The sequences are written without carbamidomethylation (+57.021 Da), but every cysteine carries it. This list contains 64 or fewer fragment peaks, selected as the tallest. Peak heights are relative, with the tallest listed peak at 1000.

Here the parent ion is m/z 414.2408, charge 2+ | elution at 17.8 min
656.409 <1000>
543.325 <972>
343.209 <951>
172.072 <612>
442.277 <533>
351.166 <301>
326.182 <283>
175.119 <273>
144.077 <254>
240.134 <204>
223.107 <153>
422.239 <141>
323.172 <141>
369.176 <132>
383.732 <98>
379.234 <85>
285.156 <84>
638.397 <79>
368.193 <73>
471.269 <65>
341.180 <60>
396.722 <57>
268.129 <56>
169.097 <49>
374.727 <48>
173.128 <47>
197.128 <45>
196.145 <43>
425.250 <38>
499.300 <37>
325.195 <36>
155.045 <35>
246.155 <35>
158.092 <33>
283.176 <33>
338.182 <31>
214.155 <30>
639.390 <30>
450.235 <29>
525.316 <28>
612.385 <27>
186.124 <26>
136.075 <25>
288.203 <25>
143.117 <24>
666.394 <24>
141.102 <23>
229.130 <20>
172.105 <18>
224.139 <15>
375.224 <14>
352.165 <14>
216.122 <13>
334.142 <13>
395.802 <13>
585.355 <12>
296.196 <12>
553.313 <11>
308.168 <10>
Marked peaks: {"141.102": "int(PA-CO)", "144.077": "a1", "158.092": "y1-NH3", "169.097": "int(PA)", "172.072": "b1", "175.119": "y1", "197.128": "int(VP)", "229.130": "y2-NH3", "246.155": "y2", "268.129": "b2-NH3", "285.156": "b2", "326.182": "y3-NH3", "343.209": "y3", "368.193": "b3-H2O", "369.176": "b3-NH3", "425.250": "y4-NH3", "442.277": "y4", "525.316": "y5-H2O", "543.325": "y5", "638.397": "y6-H2O", "656.409": "y6"}
What it could be: {"(carb)-QLTVPAR": "strong"}
Elemental formula: C35H62N12O11
Calculated mass: 826.4661 Da
Matched intensity: 74%
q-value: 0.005
Protein: ADAMTS-like protein 2 (Adamtsl2, Q7TSK7)
Residues: 160-166
Protein's organism: Mus musculus
Observed mass: 826.467 Da

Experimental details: Species of origin: Mus musculus. Sample conditions: strain: HEK293T (expression host); material: purified recombinant ADAMTSL2-Myc-6xHis protein. The digest was prepared with trypsin. Data were collected with HCD fragmentation on Q Exactive.